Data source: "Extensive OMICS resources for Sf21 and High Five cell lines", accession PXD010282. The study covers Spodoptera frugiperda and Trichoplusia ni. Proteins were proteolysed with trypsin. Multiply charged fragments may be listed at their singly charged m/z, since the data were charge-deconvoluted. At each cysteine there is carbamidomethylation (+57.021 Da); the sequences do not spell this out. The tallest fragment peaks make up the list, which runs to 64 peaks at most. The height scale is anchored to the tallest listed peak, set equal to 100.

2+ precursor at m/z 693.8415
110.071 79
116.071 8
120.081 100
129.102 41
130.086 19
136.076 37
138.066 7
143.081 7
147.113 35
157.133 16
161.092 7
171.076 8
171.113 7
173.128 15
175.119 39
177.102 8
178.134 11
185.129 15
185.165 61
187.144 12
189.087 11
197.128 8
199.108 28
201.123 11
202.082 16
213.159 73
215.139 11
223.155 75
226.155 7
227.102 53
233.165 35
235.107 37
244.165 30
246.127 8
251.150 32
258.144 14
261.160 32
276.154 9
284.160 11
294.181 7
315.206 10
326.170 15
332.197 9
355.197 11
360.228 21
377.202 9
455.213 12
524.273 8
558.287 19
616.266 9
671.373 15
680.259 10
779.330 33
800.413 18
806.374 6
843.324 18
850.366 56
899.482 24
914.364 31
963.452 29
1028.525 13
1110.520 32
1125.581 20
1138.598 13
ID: VLFLAYNEM(+15.99)DR
Chance of being right: 99%
Modifications: oxidation on M9; Elemental formula: C62H95N15O19S; Precursor error: +2.5 ppm; Bonds covered: 6 of 10; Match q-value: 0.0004; Protein match: Lipid droplet-associated hydrolase (SFRICE_005398, A0A2H1VVA7); Species: Spodoptera frugiperda; Residues the ladder does not order: V1-L2, N7-D10
Ions assigned: 120.081 (F immonium); 213.159 (b2); 185.165 (a2); 850.366 (y7-CH4SO); 175.119 (y1); 136.076 (Y immonium); 779.330 (y6-CH4SO); 1110.520 (y9-CH4SO); 914.364 (y7); 963.452 (y8-CH4SO); 360.228 (b3); 843.324 (y6); 680.259 (y5); 332.197 (internal FLA); 616.266 (y5-CH4SO)